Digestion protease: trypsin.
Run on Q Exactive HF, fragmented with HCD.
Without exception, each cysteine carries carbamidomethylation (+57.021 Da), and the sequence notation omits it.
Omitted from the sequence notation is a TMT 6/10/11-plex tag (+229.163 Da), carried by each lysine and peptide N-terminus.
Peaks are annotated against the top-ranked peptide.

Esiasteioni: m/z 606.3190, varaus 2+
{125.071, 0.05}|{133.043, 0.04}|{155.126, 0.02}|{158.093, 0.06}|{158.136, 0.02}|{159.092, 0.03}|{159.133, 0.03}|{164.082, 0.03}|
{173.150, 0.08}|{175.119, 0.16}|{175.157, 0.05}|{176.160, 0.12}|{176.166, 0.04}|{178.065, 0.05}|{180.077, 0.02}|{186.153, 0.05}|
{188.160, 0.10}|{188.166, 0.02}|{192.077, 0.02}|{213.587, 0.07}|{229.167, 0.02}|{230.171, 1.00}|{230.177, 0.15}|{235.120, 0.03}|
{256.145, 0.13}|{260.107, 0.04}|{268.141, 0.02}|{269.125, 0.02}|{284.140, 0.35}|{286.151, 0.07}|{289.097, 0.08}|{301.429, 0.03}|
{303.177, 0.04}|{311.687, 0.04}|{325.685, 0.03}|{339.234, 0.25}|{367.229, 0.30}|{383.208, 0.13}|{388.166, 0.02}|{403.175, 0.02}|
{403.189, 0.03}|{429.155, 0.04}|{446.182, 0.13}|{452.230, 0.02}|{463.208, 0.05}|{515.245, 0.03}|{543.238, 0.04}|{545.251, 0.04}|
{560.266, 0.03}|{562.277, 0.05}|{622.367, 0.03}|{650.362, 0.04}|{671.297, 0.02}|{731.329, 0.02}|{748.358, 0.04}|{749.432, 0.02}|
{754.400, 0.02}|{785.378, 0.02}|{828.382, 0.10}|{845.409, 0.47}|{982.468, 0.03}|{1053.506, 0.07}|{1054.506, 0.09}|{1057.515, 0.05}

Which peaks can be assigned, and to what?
[(133.043, "C(cam) immonium"), (158.093, "y1-NH3"), (159.092, "W immonium"), (175.119, "y1"), (230.171, "whole tag"), (286.151, "y2-NH3"), (303.177, "y2"), (339.234, "a1"), (367.229, "b1"), (383.208, "internal PWV"), (388.166, "internal VCQ"), (446.182, "y3-NH3"), (463.208, "y3"), (543.238, "internal PWVC"), (545.251, "y4-NH3"), (562.277, "y4"), (622.367, "a3"), (650.362, "b3"), (671.297, "internal PWVCQ"), (731.329, "y5-NH3"), (748.358, "y5"), (749.432, "b4"), (828.382, "y6-NH3"), (845.409, "y6")]

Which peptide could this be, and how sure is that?
HPWVCQR
Reliability: 0.99